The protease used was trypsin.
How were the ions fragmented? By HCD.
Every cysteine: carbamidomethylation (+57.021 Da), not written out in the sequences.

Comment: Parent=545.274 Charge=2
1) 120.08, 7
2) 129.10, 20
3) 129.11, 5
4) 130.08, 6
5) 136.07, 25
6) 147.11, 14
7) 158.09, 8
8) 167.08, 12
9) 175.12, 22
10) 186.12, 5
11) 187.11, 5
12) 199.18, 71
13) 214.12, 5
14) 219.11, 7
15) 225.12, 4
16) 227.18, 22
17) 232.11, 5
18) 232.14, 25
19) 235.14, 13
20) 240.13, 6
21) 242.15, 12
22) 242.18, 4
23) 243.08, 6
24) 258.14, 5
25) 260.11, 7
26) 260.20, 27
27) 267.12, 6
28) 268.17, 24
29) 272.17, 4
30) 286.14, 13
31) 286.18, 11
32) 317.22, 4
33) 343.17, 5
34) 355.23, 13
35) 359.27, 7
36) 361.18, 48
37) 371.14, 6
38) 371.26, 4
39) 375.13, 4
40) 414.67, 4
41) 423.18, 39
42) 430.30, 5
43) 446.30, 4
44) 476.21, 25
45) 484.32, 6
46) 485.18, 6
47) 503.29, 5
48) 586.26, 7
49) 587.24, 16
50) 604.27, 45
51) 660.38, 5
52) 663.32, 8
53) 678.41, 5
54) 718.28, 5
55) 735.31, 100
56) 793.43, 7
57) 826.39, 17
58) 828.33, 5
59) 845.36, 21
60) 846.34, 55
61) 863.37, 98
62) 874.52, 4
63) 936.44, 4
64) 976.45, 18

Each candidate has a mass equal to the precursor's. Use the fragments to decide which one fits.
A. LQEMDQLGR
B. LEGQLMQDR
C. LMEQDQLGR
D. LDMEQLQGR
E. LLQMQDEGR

The answer is E, LLQMQDEGR. Counting the matched b and y ions gives 4 for A, 2 for B, 3 for C, 3 for D and 10 for E.

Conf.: 0.99
Peak assignments: 175.12: y1; 232.14: y2; 361.18: y3; 476.21: y4; 604.27: y5; 735.31: y6; 863.37: y7; 976.45: y8; 227.18: b2; 355.23: b3; 158.09: y1-NH3; 343.17: y3-H2O; 586.26: y5-H2O; 587.24: y5-NH3; 718.28: y6-NH3; 845.36: y7-H2O; 846.34: y7-NH3; 423.18: y7-H2O^2+; 199.18: a2; 232.11: int. QM-CO; 242.15: int. LQ; 260.11: int. QM; 375.13: int. MQD